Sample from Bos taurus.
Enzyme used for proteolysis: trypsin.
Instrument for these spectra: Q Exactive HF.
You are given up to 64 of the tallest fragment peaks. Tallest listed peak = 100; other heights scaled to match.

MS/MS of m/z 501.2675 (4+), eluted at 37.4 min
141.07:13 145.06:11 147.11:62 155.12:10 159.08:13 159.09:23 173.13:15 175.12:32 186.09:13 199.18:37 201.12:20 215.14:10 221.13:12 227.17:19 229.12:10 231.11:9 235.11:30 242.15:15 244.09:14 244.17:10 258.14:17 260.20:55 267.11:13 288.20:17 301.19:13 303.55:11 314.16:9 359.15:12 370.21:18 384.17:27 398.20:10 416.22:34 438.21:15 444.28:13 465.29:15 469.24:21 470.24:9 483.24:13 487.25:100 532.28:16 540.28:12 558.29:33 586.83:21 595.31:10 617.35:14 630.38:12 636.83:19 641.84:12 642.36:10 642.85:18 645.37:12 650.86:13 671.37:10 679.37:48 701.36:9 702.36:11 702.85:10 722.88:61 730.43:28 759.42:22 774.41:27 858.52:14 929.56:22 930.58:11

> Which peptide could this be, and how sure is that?
- KTADAASGQNEAKLDEILK 0.99

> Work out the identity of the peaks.
141.07 int AS-H2O | 145.06 int SG | 147.11 y1 | 159.08 int AS | 186.09 int GQ | 199.18 int IL-CO | 201.12 int LD-CO | 227.17 int IL | 229.12 int LD | 244.09 int NE | 260.20 y2 | 301.19 b3 | 314.16 b7-H2O++ | 359.15 int TADA | 398.20 b4-H2O | 416.22 b4 | 465.29 y8++ | 469.24 b5-H2O | 487.25 b5 | 540.28 b6-H2O | 558.29 b6 | 586.83 y10++ | 617.35 y5 | 650.86 y11++ | 679.37 y12++ | 722.88 y13++ | 730.43 y6 | 858.52 y7 | 929.56 y8

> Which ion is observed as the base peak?
The peak at m/z 487.25 is the ion b5, which here means the first 5 residues (KTADA), charge 1+.